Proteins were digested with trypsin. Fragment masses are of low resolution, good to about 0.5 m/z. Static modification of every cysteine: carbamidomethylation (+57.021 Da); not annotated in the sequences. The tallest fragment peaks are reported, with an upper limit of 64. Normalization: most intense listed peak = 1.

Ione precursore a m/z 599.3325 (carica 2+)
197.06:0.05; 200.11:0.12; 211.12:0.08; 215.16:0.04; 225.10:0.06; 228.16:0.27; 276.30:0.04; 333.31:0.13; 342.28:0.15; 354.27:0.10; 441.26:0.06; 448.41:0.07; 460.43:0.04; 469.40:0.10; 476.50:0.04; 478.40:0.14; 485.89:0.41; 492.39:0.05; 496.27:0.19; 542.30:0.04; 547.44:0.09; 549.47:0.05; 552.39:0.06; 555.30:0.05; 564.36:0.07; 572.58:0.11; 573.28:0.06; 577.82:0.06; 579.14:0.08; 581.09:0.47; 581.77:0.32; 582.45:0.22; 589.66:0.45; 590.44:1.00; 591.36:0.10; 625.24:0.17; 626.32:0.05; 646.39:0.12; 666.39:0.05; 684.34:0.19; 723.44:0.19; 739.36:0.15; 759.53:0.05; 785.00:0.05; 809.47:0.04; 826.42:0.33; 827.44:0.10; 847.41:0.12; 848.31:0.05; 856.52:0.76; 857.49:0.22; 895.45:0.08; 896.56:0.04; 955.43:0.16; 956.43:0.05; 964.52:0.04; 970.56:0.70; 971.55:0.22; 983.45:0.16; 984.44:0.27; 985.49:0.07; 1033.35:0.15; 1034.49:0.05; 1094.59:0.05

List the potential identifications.
NINPLGNIQSK (99%)

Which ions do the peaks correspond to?
a2 200.11
b2-NH3 211.12
b2 228.16
b3 342.28
y9(2+) 485.89
y10(2+) 542.30
b5 552.39
prec-H2O(2+) 590.44
y6 646.39
b7 723.44
y7 759.53
y8 856.52
y8 M+1 857.49
b9 964.52
y9 970.56
y9 M+1 971.55

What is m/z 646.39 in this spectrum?
The annotation at m/z 646.39 is y6, which stands for the last 6 residues (GNIQSK), charge 1+.